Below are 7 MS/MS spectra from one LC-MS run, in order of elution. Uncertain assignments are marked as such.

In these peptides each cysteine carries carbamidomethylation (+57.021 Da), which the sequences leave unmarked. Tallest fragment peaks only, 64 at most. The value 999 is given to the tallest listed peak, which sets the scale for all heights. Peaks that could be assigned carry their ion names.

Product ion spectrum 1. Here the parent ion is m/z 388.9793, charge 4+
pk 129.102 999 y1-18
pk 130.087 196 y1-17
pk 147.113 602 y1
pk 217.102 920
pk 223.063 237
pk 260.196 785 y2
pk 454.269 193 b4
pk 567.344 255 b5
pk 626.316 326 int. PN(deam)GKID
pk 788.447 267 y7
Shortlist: {"KDLPLTPN(deam)GKIDIK": "85%"}
Explained intensity: 76% | Species: Streptococcus mutans | Measured neutral mass: 1551.888 Da | Order not fixed by the main ion series: K1-P4, T6-P7, N8-D12

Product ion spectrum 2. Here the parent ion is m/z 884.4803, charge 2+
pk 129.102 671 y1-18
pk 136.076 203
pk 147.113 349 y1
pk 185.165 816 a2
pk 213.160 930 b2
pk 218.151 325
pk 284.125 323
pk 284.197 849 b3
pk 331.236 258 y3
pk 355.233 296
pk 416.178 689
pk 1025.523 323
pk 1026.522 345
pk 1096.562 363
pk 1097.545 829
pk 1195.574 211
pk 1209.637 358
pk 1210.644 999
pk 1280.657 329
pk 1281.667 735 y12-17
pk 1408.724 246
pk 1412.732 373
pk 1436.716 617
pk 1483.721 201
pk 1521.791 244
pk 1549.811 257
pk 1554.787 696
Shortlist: {"VIAEGKPANN(deam)EEALALK": "25%", "VIAEGKPAN(deam)NEEALALK": "20%", "VIAEGKPANNEEALALK via the M+1 peak": "10%"}
The extra dalton could be deamidation or an isotope peak.
Measured neutral mass: 1766.946 Da

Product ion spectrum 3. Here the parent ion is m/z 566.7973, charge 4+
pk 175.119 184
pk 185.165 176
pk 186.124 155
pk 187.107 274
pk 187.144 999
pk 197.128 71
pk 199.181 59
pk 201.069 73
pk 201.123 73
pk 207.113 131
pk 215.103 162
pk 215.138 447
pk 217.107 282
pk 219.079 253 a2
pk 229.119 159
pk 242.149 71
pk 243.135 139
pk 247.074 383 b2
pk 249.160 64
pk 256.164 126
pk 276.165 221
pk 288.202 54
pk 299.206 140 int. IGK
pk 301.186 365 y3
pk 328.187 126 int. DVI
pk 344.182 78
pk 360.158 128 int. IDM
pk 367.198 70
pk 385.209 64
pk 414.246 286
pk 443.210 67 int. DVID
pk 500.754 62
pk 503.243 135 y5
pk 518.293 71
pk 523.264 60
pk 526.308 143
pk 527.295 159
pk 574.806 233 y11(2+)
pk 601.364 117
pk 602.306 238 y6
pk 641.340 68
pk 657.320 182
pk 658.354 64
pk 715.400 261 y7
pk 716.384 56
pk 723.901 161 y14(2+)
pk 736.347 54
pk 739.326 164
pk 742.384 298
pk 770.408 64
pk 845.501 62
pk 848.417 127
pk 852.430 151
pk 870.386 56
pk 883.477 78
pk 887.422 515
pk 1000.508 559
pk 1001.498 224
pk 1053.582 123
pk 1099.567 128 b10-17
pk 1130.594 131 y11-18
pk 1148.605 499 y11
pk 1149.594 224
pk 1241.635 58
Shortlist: {"MDVIDMIGKIPAQHIVSN(deam)GPK": "90%"}
Explained intensity: 28% | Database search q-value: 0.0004 | Species: Streptococcus mutans | Measured neutral mass: 2263.160 Da | Order not fixed by the main ion series: M1-D2, V3-I7, G8-I10, P11-H14, S17-N18, G19-K21

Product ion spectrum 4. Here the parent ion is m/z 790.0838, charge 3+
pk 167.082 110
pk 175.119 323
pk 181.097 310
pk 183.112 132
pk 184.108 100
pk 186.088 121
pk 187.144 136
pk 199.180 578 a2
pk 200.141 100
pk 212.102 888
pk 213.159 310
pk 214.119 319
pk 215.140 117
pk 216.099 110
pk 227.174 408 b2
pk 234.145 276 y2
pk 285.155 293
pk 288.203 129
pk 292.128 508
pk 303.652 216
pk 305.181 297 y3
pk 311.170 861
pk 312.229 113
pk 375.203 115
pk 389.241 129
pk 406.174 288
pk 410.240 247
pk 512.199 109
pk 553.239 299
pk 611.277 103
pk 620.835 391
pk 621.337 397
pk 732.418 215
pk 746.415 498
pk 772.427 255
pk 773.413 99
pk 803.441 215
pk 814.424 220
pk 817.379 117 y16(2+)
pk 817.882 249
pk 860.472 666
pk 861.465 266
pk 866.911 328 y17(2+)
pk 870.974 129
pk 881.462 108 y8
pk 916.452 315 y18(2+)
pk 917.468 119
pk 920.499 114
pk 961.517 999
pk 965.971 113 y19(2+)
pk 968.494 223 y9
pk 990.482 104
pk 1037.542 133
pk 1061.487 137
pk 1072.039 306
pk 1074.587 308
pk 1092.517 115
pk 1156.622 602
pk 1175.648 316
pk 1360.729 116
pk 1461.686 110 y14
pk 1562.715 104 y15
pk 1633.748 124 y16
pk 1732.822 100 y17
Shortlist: {"ILPNVVVATGADDISYSNVIASK and a sodium ion in place of a proton (+21.982 Da), position not fixed by the fragments": "90%"}
Species: Streptococcus mutans | Measured neutral mass: 2367.230 Da

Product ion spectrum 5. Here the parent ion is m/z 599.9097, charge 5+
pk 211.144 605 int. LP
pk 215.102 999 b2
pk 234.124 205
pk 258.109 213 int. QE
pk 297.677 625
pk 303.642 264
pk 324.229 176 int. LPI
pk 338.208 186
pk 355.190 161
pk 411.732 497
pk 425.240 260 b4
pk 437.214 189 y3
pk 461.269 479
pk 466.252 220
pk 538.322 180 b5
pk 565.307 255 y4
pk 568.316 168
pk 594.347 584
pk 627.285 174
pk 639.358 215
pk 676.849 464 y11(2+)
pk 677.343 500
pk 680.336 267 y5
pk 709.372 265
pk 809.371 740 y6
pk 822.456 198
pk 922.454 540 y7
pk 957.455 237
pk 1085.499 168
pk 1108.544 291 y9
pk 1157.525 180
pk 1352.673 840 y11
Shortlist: {"DVLPIIENFDTQEKPFSVLEDKFDR via the M+1 peak": "85%"}
Explained intensity: 53% | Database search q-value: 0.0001 | Species: Streptococcus mutans | Measured neutral mass: 2994.512 Da (M+1 peak) | Order not fixed by the main ion series: D1-V2, L3-P4, I6-K14, P15-F16, S17-V18, F23-R25

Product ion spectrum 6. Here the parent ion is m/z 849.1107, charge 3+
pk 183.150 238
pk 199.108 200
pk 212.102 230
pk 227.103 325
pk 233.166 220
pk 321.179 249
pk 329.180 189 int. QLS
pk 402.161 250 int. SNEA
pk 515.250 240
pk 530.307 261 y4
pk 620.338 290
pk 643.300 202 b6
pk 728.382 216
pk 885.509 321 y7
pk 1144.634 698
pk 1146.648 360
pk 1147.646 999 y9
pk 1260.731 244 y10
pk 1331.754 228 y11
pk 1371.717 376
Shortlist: {"TGQNLEQLSNEAIYVQ(deam)LLHFVK": "85%"}
Explained intensity: 43% | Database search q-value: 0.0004 | Species: Streptococcus mutans | Measured neutral mass: 2544.310 Da | Order not fixed by the main ion series: T1-E6, Q7-E11, Y14-V15, Q16-L18, H19-K22

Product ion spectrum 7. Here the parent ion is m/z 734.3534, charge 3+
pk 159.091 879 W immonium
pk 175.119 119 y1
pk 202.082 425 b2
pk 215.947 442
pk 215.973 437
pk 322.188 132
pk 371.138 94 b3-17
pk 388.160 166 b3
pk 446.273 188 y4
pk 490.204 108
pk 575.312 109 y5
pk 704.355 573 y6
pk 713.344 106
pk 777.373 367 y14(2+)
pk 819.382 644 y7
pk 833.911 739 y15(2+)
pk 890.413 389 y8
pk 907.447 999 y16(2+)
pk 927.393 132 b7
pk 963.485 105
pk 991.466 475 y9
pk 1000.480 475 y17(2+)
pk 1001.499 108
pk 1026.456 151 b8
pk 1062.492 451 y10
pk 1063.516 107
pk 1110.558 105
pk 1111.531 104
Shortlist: {"SNWFLEQVIATADEELASR with a sodium ion in place of a proton (+21.982 Da); the site is not settled": "90%"}
Species: Streptococcus mutans | Measured neutral mass: 2200.038 Da

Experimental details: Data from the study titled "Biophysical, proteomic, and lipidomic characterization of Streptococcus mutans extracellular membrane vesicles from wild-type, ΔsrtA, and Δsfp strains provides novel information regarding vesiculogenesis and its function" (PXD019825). In terms of species, the sample is from Streptococcus mutans serotype C. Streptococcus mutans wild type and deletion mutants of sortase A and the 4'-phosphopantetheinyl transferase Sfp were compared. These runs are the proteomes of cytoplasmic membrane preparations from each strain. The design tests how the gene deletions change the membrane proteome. Conditions of this sample: material: cytoplasmic membrane; medium: Terleckyj defined medium; genotype: srtA deletion. enzyme=trypsin. Analysis was carried out on Q Exactive HF.